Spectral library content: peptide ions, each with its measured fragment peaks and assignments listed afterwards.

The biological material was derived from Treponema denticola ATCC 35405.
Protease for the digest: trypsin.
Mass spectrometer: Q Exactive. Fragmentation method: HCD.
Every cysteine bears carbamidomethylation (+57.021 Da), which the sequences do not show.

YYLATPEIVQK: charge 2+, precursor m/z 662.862
120.081 3
129.102 7 y(1)-H2O
130.087 3 y(1)-NH3
136.076 100 immonium Y
141.066 4
147.113 7 y(1)
157.134 3 int LA-CO
183.149 9
185.129 5 int LA
199.108 5 int TP
211.144 4
227.103 20 int PE
228.134 5 int VQ
249.160 6 int YL-CO
257.161 5 y(2)-H2O
258.145 9 y(2)-NH3
275.171 8 y(2)
277.155 4 int YL
294.182 4
299.139 66 a(2)
312.192 3
327.134 26 b(2)
328.149 6 int TPE
340.187 22 int PEI
357.212 3 y(6)++
374.240 10 y(3)
411.265 3
439.256 8 int PEIV
440.212 3 b(3)
441.235 5 int TPEI
487.325 5 y(4)
494.259 3
504.318 3
512.268 3
567.318 3 int PEIVQ
593.329 3
713.419 16 y(6)
814.469 5 y(7)
885.503 5 y(8)
998.580 4 y(9)
Certainty: 99%

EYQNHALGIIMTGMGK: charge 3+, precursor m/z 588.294
120.081 24
129.102 67 y(1)-H2O
130.086 29 y(1)-NH3
136.076 45 immonium Y
143.118 22
147.113 47 y(1)
169.134 22
183.150 15
186.124 31 y(2)-H2O
187.072 20
199.181 100
204.135 86 y(2)
217.137 25
235.120 12
247.108 42
265.118 30 a(2)
272.107 23 int MTG-H2O
275.102 12 b(2)-H2O
290.117 27 int MTG
300.155 54
335.176 29 y(3)
392.196 71 y(4)
428.250 18
445.278 28
493.245 85 y(5)
522.301 20
550.298 20
609.242 14
624.285 68 y(6)
626.269 34
654.263 68 b(5)-H2O
714.377 15
725.301 65 b(6)-H2O
737.370 29 y(7)
743.309 14 b(6)
838.382 23 b(7)-H2O
895.408 55 b(8)-H2O
913.421 21 b(8)
924.515 58
988.515 30
Certainty: 99%

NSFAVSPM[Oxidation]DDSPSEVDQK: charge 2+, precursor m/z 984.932
120.081 87 immonium F
129.102 19 y(1)-H2O
138.055 25
147.113 14 y(1)
174.088 12 a(2)
202.082 37 b(2)
219.113 14 int FA
235.108 13 int SF
245.096 11 int PM[Oxidation]
258.145 28 y(2)-NH3
275.171 19 y(2)
306.145 16 int SFA
316.152 13 int SEV
321.157 10 a(3)
331.140 30 b(3)-H2O
331.198 11
332.123 17 b(3)-NH3
349.151 100 b(3)
390.199 22 y(3)
403.157 11 b(4)-NH3
420.188 52 b(4)
475.154 13 int PM[Oxidation]DD
489.271 13 y(4)
528.230 16 int PSEVD
562.181 12 int PM[Oxidation]DDS
641.363 16
682.284 15 y(12)++
773.433 13
802.395 43 y(7)
842.969 16
851.484 29
889.428 33 y(8)
1004.459 13 y(9)
1025.407 10
1089.407 13
1119.479 14 y(10)
1299.576 31 y(12)-CH4SO
1363.579 19 y(12)
1386.607 22 y(13)-CH4SO
1450.602 13 y(13)
Certainty: 99%

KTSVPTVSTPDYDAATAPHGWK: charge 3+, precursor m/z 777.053
129.102 66 y(1)-H2O
130.086 14 y(1)-NH3
136.076 63 immonium Y
147.113 22 y(1)
171.113 12 int PT-CO
175.119 12
181.097 21 int PT-H2O
185.093 14 int PD-CO
199.108 19 int PT
213.087 57 int PD
235.120 25 int PH
270.145 13 int TAP
279.098 11 int DY
280.166 21 int VPT-H2O
298.177 15 int VPT
367.199 11
376.148 13 int PDY
388.257 11 a(4)
390.214 33 y(3)
416.251 36 b(4)
450.233 19
468.245 13
478.217 10 int PHGW
491.178 51 int PDYD
527.274 24 y(4)
562.213 11 int PDYDA
596.346 11 b(6)-H2O
606.316 20
614.352 16 b(6)
624.326 100 y(5)
695.362 25 y(6)
713.421 20 b(7)
796.412 42 y(7)
867.449 39 y(8)
883.494 15 b(9)-H2O
901.500 23 b(9)
938.489 31 y(9)
1053.512 21 y(10)
1113.578 19 b(11)
1428.657 20 y(13)
Certainty: 99%

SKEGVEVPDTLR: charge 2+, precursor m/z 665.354
120.081 4
129.102 100
130.087 5
136.076 6
147.113 10
158.092 3 y(1)-NH3
171.113 5
175.119 24 y(1)
195.113 6
198.124 7 b(2)-H2O
199.108 8 b(2)-NH3
213.123 4
216.134 25 b(2)
227.101 13
240.135 9 int KE-H2O
258.145 6 int KE
268.130 6 int EGV-H2O
276.156 3
286.140 13 int EGV
293.113 3
314.135 5 int PDT
322.187 4
327.166 8 b(3)-H2O
345.177 12 b(3)
389.251 31 y(3)
390.167 6
415.184 3 int EGVE
439.219 8
473.273 5
519.208 3
584.305 12 y(5)-NH3
601.331 31 y(5)
647.365 5
700.399 20 y(6)
811.433 4 y(7)-H2O
829.442 26 y(7)
928.511 7 y(8)
985.532 35 y(9)
1096.562 8 y(10)-H2O
1114.576 33 y(10)
Certainty: 99%

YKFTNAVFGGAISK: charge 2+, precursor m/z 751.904
120.081 36 immonium F
129.103 100 y(1)-H2O
130.087 12 y(1)-NH3
133.043 12
136.076 18 immonium Y
141.102 5
147.113 18 y(1)
155.118 6
173.129 7
183.113 10
185.092 9
200.140 29
201.124 12
213.087 16
228.135 13
234.145 16 y(2)
235.107 5
240.134 6
275.139 6 b(2)-NH3
287.136 6 int TNA
292.166 13 b(2)
304.166 8 int VFG
318.146 5
347.230 6 y(3)
404.193 6
417.216 6
434.205 5 int FTNA
439.234 9 b(3)
532.310 12 y(6)
624.211 11
679.379 15 y(7)
683.367 17
778.449 6 y(8)
841.442 9
941.460 7
952.476 6
970.485 10
1064.576 6 y(11)
1156.587 6 b(11)
1211.652 7 y(12)
Certainty: 99%